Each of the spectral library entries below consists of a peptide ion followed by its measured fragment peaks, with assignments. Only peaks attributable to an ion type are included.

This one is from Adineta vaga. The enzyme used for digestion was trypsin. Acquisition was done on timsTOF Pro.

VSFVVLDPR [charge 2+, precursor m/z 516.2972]
m_z:272.170; int:91; ann:y2
m_z:370.169; int:26; ann:y3-NH3
m_z:433.254; int:24; ann:b4
m_z:482.280; int:25; ann:y4-H2O
m_z:599.357; int:100; ann:y5
m_z:645.406; int:28; ann:b6
m_z:698.425; int:92; ann:y6
m_z:845.497; int:94; ann:y7
m_z:932.523; int:45; ann:y8
Assignment confidence: 99%

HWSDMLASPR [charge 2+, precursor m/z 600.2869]
m_z:255.145; int:4; ann:y2-NH3
m_z:296.151; int:31; ann:a2
m_z:306.133; int:3; ann:b2-H2O
m_z:324.145; int:22; ann:b2
m_z:342.180; int:6; ann:y3-NH3
m_z:359.204; int:6; ann:y3
m_z:389.143; int:3; ann:internal WSD
m_z:411.179; int:3; ann:b3
m_z:430.241; int:6; ann:y4
m_z:523.243; int:9; ann:y9-NH3 2+
m_z:526.203; int:9; ann:b4
m_z:543.325; int:14; ann:y5
m_z:591.283; int:10; ann:prec-H2O 2+
m_z:629.254; int:2; ann:a5
m_z:657.251; int:5; ann:b5
m_z:674.366; int:44; ann:y6
m_z:789.394; int:24; ann:y7
m_z:841.365; int:4; ann:b7
m_z:858.414; int:9; ann:y8-H2O
m_z:876.424; int:100; ann:y8
m_z:1062.503; int:57; ann:y9
Assignment confidence: 99%

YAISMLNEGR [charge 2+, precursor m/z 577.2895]
m_z:435.221; int:4; ann:b4
m_z:475.227; int:14; ann:y4
m_z:566.266; int:6; ann:b5
m_z:571.287; int:12; ann:y5-NH3
m_z:588.310; int:36; ann:y5
m_z:719.351; int:26; ann:y6
m_z:806.382; int:100; ann:y7
m_z:919.468; int:41; ann:y8
m_z:990.503; int:16; ann:y9
Assignment confidence: 99%